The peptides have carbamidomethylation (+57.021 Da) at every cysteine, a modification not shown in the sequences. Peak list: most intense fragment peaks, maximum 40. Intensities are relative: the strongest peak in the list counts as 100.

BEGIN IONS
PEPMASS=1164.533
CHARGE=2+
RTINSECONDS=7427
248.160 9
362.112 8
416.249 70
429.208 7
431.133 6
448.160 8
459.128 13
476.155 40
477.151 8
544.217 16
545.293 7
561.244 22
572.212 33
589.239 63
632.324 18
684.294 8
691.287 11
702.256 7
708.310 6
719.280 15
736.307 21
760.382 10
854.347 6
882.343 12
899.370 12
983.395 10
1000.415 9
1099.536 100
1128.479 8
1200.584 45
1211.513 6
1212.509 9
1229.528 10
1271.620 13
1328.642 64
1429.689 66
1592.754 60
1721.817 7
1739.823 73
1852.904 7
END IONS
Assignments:
mz,ion
1099.536,y_10
1739.823,y_16
416.249,y_4
1429.689,y_14
1328.642,y_13
589.239,b_5
1592.754,y_15
1200.584,y_11
476.155,b_4
572.212,b_5-NH3
561.244,a_5
736.307,b_6
632.324,y_6
719.280,b_6-NH3
1271.620,y_12
459.128,b_4-NH3
899.370,b_7
882.343,b_7-NH3
983.395,b_8-NH3
1229.528,b_11
760.382,y_7
1212.509,b_11-H2O+i
248.160,y_2
1000.415,b_8
1128.479,b_10
362.112,b_3
684.294,int(PNQQSE)
448.160,a_4
429.208,int(SNNI)
1852.904,y_17
1721.817,y_16-H2O
545.293,y_5
1211.513,b_11-H2O
708.310,a_6
Candidates:
  CSNNIFYTGATPNQQSEPATK (confidence 99%)
Monoisotopic mass: 2327.0488 Da
Precursor neutral mass: 2327.051 Da

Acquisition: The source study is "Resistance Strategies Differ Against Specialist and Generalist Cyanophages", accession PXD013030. Sample details: organism: Synechococcus; treatment: cyanophage infection. The proteins had been digested by trypsin. Fragmentation: HCD; instrument: Q Exactive.